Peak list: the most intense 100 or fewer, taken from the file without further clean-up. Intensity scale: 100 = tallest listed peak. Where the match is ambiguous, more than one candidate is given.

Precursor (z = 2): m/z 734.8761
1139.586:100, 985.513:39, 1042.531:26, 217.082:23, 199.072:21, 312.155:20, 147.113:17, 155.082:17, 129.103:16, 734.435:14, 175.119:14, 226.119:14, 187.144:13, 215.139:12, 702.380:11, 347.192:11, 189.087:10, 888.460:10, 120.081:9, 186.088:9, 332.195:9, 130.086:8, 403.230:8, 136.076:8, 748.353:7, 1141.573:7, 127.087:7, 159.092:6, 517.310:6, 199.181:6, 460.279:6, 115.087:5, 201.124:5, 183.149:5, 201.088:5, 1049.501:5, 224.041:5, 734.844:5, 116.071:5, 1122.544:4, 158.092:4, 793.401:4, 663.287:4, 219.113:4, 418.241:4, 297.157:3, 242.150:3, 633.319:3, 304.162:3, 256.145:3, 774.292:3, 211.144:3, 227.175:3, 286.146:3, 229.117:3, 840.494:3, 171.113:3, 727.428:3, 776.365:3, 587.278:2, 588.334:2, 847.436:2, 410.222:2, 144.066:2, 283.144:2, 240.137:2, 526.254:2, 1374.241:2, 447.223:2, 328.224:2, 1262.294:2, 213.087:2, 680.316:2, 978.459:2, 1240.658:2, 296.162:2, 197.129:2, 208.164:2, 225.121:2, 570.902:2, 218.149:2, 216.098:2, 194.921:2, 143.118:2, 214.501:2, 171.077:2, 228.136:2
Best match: DTLPGPWNQIGE(me)K (fairly confident, 90%)
Chemical formula: C66H101N17O21; Calculated monoisotopic mass: 1467.7358 Da; Explained intensity: 62%; Bond coverage: 10 of 12; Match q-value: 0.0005; Protein match: Small ribosomal subunit protein bS1 homolog (ypfD, P38494); Location: 257-269; Species: Bacillus subtilis
Annotated peaks: 1139.586 y(10), 985.513 y(8), 1042.531 y(9), 217.082 b(2), 199.072 b(2)-H2O, 312.155 b(3)-H2O, 147.113 y(1), 155.082 int(PG), 129.103 y(1)-H2O, 187.144 int(TL-CO), 215.139 int(TL), 702.380 y(6), 347.192 y(3), 189.087 a(2), 888.460 y(7), 130.086 y(1)-NH3, 127.087 int(PG-CO), 159.092 imm W, 460.279 y(4), 183.149 int(LP-CO), 201.088 int(GE(me)), 242.150 int(QI), 211.144 int(LP), 171.113 int(IG), 588.334 y(5), 680.316 int(PGPWNQ), 197.129 int(TL-H2O), 143.118 int(IG-CO)

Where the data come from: Material from Bacillus subtilis subsp. subtilis str. 168 was analysed. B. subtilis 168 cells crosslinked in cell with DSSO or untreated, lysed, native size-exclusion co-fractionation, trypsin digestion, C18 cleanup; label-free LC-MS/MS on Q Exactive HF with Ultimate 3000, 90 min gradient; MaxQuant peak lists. Experimental condition: strain: 168. Peptides were produced with trypsin as the protease.